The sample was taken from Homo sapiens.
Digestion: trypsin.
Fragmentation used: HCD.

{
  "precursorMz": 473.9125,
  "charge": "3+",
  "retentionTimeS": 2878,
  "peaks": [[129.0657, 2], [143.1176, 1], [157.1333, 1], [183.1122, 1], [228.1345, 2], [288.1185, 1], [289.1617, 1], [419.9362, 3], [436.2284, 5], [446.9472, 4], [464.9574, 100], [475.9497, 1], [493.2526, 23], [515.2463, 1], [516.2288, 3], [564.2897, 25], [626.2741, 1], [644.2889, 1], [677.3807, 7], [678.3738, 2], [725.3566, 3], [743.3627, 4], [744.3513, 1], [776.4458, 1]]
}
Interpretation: GAVSAEQ[Deamidated]VIAGFNR (confident)
Formula: C61H98N18O21
Monoisotopic mass: 1418.7154 Da
Error: +0.2 ppm
Explained intensity: 38%
From protein: Prefoldin subunit 2 (PFDN2, Q9UHV9)
Residues the ladder does not order: G1-A2, S4-E6, N13-R14
Identified fragments: y2 (289.1617), y3 (436.2284), y4 (493.2526), y5 (564.2897), y6 (677.3807), y7 (776.4458), b2 (129.0657), b3 (228.1345), b6 (515.2463), b7 (644.2889), b8 (743.3627), b7-H2O (626.2741), SAE internal (288.1185)